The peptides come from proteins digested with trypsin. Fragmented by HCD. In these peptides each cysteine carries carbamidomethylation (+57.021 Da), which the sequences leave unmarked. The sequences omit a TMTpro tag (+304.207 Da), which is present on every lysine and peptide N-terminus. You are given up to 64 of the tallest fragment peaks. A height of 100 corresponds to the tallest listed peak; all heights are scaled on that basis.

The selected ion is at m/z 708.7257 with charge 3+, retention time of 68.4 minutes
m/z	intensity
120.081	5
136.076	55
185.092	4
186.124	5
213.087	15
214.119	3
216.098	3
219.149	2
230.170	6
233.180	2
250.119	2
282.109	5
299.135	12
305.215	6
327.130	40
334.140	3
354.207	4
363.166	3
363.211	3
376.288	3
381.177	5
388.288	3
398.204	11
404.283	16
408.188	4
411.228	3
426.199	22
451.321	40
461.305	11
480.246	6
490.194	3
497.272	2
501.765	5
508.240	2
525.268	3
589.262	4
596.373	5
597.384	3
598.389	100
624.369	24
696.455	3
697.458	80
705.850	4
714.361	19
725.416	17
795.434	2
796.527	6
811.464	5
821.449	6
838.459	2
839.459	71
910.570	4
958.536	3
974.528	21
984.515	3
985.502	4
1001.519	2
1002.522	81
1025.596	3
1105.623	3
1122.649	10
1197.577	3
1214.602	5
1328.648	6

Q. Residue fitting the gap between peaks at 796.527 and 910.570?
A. The spacing of 114.043 matches asparagine (N), whose residue mass is 114.043.

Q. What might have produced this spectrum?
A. VGYTNYPDNVVFK (firm)

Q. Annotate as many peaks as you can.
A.
451.321  y1
598.389  y2
697.458  y3
796.527  y4
910.570  y5
1025.596  y6
1122.649  y7
404.283  b1
461.305  b2
624.369  b3
725.416  b4
839.459  b5
1002.522  b6
1214.602  b8
1328.648  b9
1105.623  y7-NH3
821.449  b5-H2O
984.515  b6-H2O
985.502  b6-NH3
1197.577  b8-NH3
376.288  a1
596.373  a3
811.464  a5
974.528  a6
185.092  PD-CO internal
186.124  NV-CO internal
213.087  PD internal
214.119  NV internal
216.098  TN internal
327.130  PDN internal
426.199  PDNV internal
490.194  NYPD internal
525.268  PDNVV internal
120.081  imm. F
136.076  imm. Y
305.215  cleaved tag